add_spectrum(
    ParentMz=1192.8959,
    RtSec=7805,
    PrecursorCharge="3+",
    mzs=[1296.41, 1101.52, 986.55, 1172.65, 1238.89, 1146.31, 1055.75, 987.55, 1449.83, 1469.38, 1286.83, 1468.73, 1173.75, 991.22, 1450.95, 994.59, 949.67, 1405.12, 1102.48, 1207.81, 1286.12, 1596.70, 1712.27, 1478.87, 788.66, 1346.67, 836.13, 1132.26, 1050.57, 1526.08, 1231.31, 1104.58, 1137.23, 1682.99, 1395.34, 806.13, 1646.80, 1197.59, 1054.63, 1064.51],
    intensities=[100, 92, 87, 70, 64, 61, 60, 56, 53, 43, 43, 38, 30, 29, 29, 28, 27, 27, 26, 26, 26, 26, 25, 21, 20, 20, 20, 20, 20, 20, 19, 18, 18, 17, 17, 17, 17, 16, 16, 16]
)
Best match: NVADQIGATTHVGNVLSSDTFYNADPTFNDAWK[+8.0142]
P(correct): 90%
Formula: C151[13C]6H230N40[15N]2O54
Theoretical neutral mass: 3575.6685 Da
Precursor error: -0.7 ppm
Explained intensity: 78%
Cleavages seen: 13 of 32
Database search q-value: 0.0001
Species: Staphylococcus aureus
Neutral mass: 3575.666 Da
Order taken from the database: N1-A3, D4-A8, T9-V12, G13-V15, L16-T20, P26-T27, F28-N29, D30-W32
Assigned peaks: 1296.41: b25++, 1101.52: y9+, 986.55: y8+, 1172.65: y10+, 1238.89: b24++, 1146.31: b22++, 1055.75: b21-H2O++, 987.55: y8+ isotope, 1449.83: y12+, 1286.83: y11+, 1468.73: y27++ or b28++, 1173.75: y10+ isotope, 991.22: b20++, 1450.95: y12+ isotope, 1405.12: y25++, 1102.48: y9+ isotope, 1207.81: b12+, 1596.70: y13+, 1712.27: b32++, 788.66: y6+, 1050.57: y18++, 1526.08: b29++, 1137.23: b22-H2O++, 1395.34: b27++, 1646.80: y30++, 1064.51: b21++

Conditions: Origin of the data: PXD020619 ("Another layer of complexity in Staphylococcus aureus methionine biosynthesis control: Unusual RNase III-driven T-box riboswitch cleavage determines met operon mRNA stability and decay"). The sample is from Staphylococcus aureus subsp. aureus str. Newman. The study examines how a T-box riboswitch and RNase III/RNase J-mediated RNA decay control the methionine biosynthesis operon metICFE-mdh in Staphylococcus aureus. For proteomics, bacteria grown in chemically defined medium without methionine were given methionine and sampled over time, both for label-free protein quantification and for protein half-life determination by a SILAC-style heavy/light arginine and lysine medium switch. Proteins were digested with trypsin. The fragments were produced by CID. Fragment tolerance: 0.5 m/z.